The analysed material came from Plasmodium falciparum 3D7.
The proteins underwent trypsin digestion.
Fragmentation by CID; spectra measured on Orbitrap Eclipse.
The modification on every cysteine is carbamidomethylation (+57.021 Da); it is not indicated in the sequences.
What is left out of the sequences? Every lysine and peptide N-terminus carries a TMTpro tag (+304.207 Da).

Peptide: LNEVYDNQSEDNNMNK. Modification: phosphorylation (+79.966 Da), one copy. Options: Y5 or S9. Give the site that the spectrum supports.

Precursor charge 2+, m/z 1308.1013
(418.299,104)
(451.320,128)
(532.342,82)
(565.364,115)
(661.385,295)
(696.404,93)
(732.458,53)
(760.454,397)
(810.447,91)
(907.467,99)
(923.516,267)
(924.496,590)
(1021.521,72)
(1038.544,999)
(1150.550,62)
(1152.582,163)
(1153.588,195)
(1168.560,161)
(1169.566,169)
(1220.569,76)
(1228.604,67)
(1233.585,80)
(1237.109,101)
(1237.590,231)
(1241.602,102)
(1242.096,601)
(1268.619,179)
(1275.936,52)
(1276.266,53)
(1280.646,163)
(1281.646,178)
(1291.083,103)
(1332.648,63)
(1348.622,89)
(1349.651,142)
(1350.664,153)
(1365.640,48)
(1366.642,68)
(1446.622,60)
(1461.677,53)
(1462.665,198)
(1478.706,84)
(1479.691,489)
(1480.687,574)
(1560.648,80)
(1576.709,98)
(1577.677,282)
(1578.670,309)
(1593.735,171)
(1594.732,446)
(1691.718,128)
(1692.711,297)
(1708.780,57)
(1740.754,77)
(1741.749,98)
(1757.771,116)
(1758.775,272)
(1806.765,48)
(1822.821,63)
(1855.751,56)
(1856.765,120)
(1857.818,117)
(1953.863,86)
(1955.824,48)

site: S9 | peptide: LNEVYDNQS(ph)EDNNMNK. Fits S9, not Y5: b(5) at 923.516, b(6) at 1038.544 and b(8) at 1280.646.

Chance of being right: 0.99
Peak identities: y(1) = 451.320, y(2) = 565.364, y(3) = 696.404, y(4) = 810.447, y(5) = 924.496, y(7) = 1168.560, y(12) = 1855.751, b(1) = 418.299, b(2) = 532.342, b(3) = 661.385, b(4) = 760.454, b(5) = 923.516, b(6) = 1038.544, b(7) = 1152.582, b(8) = 1280.646, b(11) = 1691.718, y(5)-NH3 = 907.467, y(7)-H2O = 1150.550, y(8)-H3PO4 = 1237.590, y(9)-H3PO4 = 1365.640, y(10)-H3PO4 = 1479.691, y(12)-H3PO4 = 1757.771, b(6)-NH3 = 1021.521, b(10)-H3PO4 = 1478.706, b(11)-H3PO4 = 1593.735, a(4) = 732.458, b(7) 13C = 1153.588, y(7) 13C = 1169.566, b(8) 13C = 1281.646, y(9)-H3PO4 13C = 1366.642, y(10)-H3PO4 13C = 1480.687, y(12) 13C = 1856.765